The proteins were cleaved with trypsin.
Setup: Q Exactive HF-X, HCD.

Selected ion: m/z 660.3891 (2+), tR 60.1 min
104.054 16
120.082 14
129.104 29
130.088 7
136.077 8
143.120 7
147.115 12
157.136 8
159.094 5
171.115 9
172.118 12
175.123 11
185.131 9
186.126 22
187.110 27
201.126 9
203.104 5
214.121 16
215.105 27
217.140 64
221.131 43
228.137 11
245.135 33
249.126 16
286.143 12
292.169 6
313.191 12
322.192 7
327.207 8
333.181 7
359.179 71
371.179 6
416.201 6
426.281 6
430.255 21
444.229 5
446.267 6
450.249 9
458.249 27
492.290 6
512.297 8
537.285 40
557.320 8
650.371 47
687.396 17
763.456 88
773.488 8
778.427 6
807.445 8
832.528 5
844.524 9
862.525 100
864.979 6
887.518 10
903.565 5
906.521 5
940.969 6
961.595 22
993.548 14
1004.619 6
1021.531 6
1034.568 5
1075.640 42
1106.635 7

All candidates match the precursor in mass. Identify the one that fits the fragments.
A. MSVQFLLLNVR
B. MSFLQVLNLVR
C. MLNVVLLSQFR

C - MLNVVLLSQFR. b and y ions matched in the spectrum: 0 for A, 0 for B and 12 for C.

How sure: 99%
What each peak is:
- 862.525: y7
- 763.456: y6
- 359.179: b3
- 217.140: a2
- 650.371: y5
- 1075.640: y9
- 537.285: y4
- 245.135: b2
- 458.249: b4
- 186.126: int. NV-28
- 961.595: y8
- 430.255: a4
- 214.121: int. NV
- 104.054: immonium M
- 120.082: immonium F
- 313.191: int. NVV
- 175.123: y1
- 228.137: int. LN
- 201.126: int. LS
- 450.249: y3
- 327.207: int. LNV
- 557.320: b5
- 322.192: y2
Likely co-fragmented peptide: DVLSVENYLLR [z=2] - b2 215.105, y6 807.445, y7 906.521, y8 993.548, y9 1106.635